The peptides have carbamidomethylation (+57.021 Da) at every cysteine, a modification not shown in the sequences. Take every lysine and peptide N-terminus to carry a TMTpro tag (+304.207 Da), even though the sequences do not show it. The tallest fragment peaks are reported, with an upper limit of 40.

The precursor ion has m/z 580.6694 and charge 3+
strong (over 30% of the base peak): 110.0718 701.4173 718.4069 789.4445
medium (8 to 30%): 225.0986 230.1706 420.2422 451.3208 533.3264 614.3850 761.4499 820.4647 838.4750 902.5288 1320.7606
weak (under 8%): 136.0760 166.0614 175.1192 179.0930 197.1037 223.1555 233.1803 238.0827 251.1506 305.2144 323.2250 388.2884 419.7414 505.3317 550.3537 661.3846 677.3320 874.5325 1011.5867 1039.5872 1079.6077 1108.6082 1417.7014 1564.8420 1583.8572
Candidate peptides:
- DIQGALHSYK, probability 99%
Modifications: only the fixed ones | Monoisotopic mass: 1738.9863 Da | Precursor mass error: +0.0 ppm | Matched intensity: 90% | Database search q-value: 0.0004 | From protein: Exocyst complex component 8 (EXOC8, Q8IYI6)
Fragment assignments: 110.0718 is imm. H | 136.0760 is imm. Y | 197.1037 is int. HS-CO | 223.1555 is int. LH-CO | 225.0986 is int. HS | 251.1506 is int. LH | 305.2144 is cleaved tag | 419.7414 is y4^2 | 420.2422 is b1 | 451.3208 is y1 | 505.3317 is a2 | 533.3264 is b2 | 614.3850 is y2 | 661.3846 is b3 | 701.4173 is y3 | 718.4069 is b4 | 761.4499 is a5 | 789.4445 is b5 | 820.4647 is y4-H2O | 838.4750 is y4 | 874.5325 is a6 | 902.5288 is b6 | 1011.5867 is a7 | 1039.5872 is b7 | 1108.6082 is b8-H2O | 1320.7606 is y9

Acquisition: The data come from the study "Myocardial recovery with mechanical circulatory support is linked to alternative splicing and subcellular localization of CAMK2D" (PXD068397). Sampled organism(s): Homo sapiens. Proteins were subjected to digestion with trypsin. The instrument in this experiment was Q Exactive HF-X. Multiply charged fragments may be listed at their singly charged m/z, since the data were charge-deconvoluted.